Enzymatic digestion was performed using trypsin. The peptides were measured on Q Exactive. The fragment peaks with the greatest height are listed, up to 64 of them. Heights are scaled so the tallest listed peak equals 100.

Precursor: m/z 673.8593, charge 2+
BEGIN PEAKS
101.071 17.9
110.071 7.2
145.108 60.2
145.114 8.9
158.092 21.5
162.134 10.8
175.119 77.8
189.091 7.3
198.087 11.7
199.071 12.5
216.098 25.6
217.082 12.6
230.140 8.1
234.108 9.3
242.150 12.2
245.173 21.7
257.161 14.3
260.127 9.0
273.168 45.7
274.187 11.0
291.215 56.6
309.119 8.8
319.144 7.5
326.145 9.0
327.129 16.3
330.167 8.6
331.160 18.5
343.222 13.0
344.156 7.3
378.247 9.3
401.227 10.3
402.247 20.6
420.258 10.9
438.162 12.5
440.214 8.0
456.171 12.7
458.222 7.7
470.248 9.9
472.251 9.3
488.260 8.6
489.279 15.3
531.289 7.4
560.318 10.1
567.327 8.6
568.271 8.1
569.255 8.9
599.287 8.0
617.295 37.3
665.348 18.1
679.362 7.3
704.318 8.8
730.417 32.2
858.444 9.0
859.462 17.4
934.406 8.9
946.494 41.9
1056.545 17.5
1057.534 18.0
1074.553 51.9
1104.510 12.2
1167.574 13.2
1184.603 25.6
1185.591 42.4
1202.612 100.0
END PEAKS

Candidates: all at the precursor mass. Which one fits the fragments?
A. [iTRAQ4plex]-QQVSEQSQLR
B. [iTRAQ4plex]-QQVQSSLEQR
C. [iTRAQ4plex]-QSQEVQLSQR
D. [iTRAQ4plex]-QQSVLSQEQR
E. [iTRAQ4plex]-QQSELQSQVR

E, which is [iTRAQ4plex]-QQSELQSQVR.

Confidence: 0.99
Marked peaks: 101.071: imm(Q) | 145.108: intact tag | 158.092: y1-17 | 175.119: y1 | 198.087: internal QS-18 | 199.071: internal SE-18 | 216.098: internal QS | 217.082: internal SE | 242.150: internal LQ | 245.173: a1 | 257.161: y2-17 | 273.168: b1 | 274.187: y2 | 326.145: internal QSQ-18 | 330.167: internal SEL | 344.156: internal QSQ | 401.227: b2 | 402.247: y3 | 458.222: internal QSEL | 470.248: b3-18 | 472.251: y4-17 | 488.260: b3 | 489.279: y4 | 599.287: b4-18 | 617.295: b4 | 665.348: precursor-17(2+) | 730.417: y6 | 858.444: b6 | 859.462: y7 | 946.494: y8 | 1056.545: y9-18 | 1057.534: y9-17 | 1074.553: y9